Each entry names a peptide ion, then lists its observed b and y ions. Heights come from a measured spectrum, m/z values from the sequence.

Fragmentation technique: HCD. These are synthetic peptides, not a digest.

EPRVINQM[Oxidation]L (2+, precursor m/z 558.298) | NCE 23
132.102 18 y1
279.137 65 y2
355.203 6 b6(2+)
383.204 6 b3
407.196 16 y3
419.233 43 b7(2+)
482.272 7 b4
492.750 100 b8(2+)
521.239 37 y4
595.356 42 b5
709.399 25 b6
837.458 58 b7
984.493 11 b8

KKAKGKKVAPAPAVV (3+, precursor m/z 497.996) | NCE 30
118.086 14 y1
129.102 7 b2(2+)
217.155 11 y2
257.197 3 b2
328.234 1 b3
385.245 3 y4
456.329 2 b4
490.319 1 y10(2+)
518.853 3 b10(2+)
554.372 24 b11(2+)
602.898 4 b12(2+)
638.417 100 b13(2+)
687.951 40 b14(2+)
851.535 1 y9

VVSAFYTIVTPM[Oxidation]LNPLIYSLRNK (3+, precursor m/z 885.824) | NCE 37
131.081 3 y2(2+)
147.113 3 y1
199.144 41 b2
261.156 4 y2
286.176 17 b3
357.213 6 b4
417.257 6 y3
504.282 6 b5
530.341 4 y4
552.332 4 y9(2+)
609.354 2 y10(2+)
617.373 23 y5
667.345 4 b6
739.413 3 y12(2+)
780.436 53 y6
787.940 29 y13(2+)
838.464 10 y14(2+)
893.520 26 y7
1006.604 8 y8
1103.657 100 y9
1185.648 3 y20(2+)
1217.700 31 y10
1330.784 22 y11
1574.872 17 y13
1675.920 5 y14
1774.988 2 y15

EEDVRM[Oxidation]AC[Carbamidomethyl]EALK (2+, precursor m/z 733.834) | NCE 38
147.113 100 y1
259.092 9 b2
260.197 48 y2
331.234 21 y3
374.119 8 b3
424.184 3 b7(2+)
460.277 4 y4
473.188 1 b4
504.200 4 b8(2+)
547.278 16 y9(2+)
568.721 4 b9(2+)
604.240 2 b10(2+)
604.792 2 y10(2+)
620.307 6 y5
629.289 13 b5
691.344 8 y6
776.324 2 b6
838.380 2 y7
847.361 8 b7
1007.392 8 b8
1136.435 18 b9
1207.472 18 b10
1320.556 5 b11

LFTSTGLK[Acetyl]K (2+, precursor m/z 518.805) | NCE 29
147.113 8 y1
261.160 34 b2
317.218 11 y2
362.207 7 b3
388.729 4 y7(2+)
430.302 1 y3
462.263 3 y8(2+)
487.324 13 y4
588.372 19 y5
675.404 30 y6
776.451 100 y7
923.520 16 y8

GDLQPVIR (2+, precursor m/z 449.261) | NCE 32
173.056 2 b2
175.119 8 y1
242.666 3 y4(2+)
286.140 8 b3
288.203 3 y2
387.271 2 y3
484.324 100 y4
612.383 13 y5
725.467 4 y6